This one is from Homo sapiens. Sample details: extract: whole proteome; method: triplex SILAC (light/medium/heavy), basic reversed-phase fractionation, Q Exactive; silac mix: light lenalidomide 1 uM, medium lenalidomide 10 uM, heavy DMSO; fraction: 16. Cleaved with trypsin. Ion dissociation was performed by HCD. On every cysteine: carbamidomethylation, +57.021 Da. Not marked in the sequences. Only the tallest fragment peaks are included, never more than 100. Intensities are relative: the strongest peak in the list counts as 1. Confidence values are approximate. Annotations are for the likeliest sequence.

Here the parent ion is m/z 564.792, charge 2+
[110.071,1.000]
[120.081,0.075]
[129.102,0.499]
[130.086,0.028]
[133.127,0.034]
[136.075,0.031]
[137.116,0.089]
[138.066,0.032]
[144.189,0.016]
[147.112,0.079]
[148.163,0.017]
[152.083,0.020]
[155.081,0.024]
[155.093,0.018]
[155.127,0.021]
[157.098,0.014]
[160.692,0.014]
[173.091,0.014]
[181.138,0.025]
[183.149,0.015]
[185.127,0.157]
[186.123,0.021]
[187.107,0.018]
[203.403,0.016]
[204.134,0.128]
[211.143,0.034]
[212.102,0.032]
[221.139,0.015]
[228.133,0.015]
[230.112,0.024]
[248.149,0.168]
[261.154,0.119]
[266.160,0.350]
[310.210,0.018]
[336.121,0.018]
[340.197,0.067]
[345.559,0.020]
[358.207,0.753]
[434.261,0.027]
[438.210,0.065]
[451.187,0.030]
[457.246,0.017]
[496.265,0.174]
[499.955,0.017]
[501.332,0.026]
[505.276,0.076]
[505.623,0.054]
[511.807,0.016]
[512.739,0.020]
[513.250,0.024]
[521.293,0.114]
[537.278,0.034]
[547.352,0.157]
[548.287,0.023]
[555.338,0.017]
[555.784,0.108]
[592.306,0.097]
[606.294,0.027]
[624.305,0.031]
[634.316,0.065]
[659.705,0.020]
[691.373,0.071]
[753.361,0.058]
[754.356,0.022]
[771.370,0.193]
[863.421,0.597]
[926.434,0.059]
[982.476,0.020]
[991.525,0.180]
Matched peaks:
147.112: y1 +K
204.134: y2 +G
261.154: y3 +G
358.207: y4 +P
505.276: y5 +F
592.306: y6 +S
691.373: y7 +V
863.421: y9 +GD
991.525: y10 +K
496.265: y10²⁺
266.160: b2 +HK
438.210: b4 +GD
537.278: b5 +V
624.305: b6 +S
771.370: b7 +F
982.476: b10 +PGG
129.102: y1-H2O
130.086: y1-NH3
186.123: y2-H2O
187.107: y2-NH3
340.197: y4-H2O
248.149: b2-H2O
606.294: b6-H2O
753.361: b7-H2O
754.356: b7-NH3
555.784: parent-H2O²⁺
155.081: PG internal
212.102: PGG internal
110.071: Imm-H
120.081: Imm-F
Call: HKGDVSFPGGK (confidence 99%)
Intensity explained: 79% | Protein match: Mitochondrial coenzyme A diphosphatase NUDT8 (NUDT8, Q8WV74) | Measured neutral mass: 1127.569 Da